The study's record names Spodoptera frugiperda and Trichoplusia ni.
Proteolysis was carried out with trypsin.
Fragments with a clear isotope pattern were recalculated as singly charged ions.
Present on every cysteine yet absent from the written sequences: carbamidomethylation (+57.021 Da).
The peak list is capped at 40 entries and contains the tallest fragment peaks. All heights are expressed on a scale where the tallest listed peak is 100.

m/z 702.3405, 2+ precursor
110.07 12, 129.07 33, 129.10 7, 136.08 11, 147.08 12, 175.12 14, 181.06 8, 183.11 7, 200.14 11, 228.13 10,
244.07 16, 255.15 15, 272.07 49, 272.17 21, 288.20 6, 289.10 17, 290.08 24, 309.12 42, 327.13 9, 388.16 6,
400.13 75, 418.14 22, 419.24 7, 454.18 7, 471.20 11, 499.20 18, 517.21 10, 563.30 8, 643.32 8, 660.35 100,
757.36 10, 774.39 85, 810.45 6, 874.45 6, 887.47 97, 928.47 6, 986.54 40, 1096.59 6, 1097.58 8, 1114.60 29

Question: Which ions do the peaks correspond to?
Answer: 175.12 (y1); 200.14 (QV-CO internal); 228.13 (QV internal); 255.15 (y2-NH3); 272.07 (b2-H2O); 272.17 (y2); 289.10 (CQ internal); 290.08 (b2); 388.16 (CQV internal); 400.13 (b3-H2O); 418.14 (b3); 419.24 (y3); 499.20 (b4-H2O); 517.21 (b4); 563.30 (y5); 643.32 (y6-NH3); 660.35 (y6); 757.36 (y7-NH3); 774.39 (y7); 887.47 (y8); 986.54 (y9); 1096.59 (y10-H2O); 1097.58 (y10-NH3); 1114.60 (y10)

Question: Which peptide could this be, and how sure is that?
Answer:
  ECQVINPGSFPR | 99%